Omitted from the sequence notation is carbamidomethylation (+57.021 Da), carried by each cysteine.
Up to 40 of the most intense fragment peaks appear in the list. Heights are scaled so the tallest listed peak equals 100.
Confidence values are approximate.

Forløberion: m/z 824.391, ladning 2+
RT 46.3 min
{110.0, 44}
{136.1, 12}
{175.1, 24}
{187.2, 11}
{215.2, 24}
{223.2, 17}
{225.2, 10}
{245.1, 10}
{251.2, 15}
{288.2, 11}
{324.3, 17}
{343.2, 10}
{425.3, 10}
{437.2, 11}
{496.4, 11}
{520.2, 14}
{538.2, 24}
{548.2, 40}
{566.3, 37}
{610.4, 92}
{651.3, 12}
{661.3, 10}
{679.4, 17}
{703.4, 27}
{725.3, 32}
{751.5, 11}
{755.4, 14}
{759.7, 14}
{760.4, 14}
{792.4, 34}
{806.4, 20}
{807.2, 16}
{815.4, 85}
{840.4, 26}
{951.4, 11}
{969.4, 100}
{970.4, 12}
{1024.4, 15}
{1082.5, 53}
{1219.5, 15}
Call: ELGEHIEDDNAHIR (prob. 99%)
Calculated monoisotopic mass: 1646.7649 Da
Cleavages seen: 11 of 13
Protein: Uncharacterized protein (SPN3US_0170, G5DER3)
Position in protein: 872-885
Organism: Salmonella phage
Observed mass: 1646.767 Da
What each peak is:
H immonium 110.0
y1 175.1
a2 215.2
b2-H2O 225.2
y2 288.2
y3 425.3
y4 496.4
a5 538.2
b5-H2O 548.2
b5 566.3
y5 610.4
a6 651.3
b6-H2O 661.3
b6 679.4
y12 2+ 703.4
y6 725.3
precursor-H2O 2+ 815.4
y7 840.4
y8-H2O 951.4
y8 969.4
y8 isotope 970.4
y9 1082.5
y10 1219.5

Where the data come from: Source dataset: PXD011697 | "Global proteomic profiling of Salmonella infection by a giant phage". The origin of the sample is Salmonella phage SPN3US. The proteins had been digested by trypsin. Data acquired on Orbitrap Fusion Lumos. Low-resolution MS/MS; allow 0.5 m/z on fragment masses.